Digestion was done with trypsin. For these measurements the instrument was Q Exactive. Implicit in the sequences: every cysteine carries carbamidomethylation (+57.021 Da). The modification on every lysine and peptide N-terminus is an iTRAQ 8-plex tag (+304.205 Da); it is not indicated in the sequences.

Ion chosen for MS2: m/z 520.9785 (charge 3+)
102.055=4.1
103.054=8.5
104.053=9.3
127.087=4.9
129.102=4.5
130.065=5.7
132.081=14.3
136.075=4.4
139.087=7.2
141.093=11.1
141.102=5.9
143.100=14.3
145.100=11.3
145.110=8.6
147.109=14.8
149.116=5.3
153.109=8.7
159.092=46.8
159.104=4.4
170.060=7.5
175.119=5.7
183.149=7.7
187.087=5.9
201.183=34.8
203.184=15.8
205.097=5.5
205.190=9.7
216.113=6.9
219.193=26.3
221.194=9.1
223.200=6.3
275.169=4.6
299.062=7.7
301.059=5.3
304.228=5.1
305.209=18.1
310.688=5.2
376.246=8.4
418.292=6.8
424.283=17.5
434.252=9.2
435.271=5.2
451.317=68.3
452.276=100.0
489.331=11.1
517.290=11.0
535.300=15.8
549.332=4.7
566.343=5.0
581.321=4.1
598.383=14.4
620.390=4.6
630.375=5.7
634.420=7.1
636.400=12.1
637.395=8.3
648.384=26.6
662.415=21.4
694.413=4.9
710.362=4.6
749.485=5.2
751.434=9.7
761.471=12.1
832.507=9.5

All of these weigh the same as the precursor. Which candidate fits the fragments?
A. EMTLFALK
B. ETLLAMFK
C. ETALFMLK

B. Matched b and y ion counts: 2 for A, 7 for B and 3 for C.

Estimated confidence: confident, 99%
Peak annotations: 102.055 imm E, 104.053 imm M, 305.209 whole tag, 434.252 b1, 451.317 y1, 517.290 b2-H2O, 535.300 b2, 598.383 y2, 620.390 a3, 630.375 b3-H2O, 648.384 b3, 761.471 b4, 832.507 b5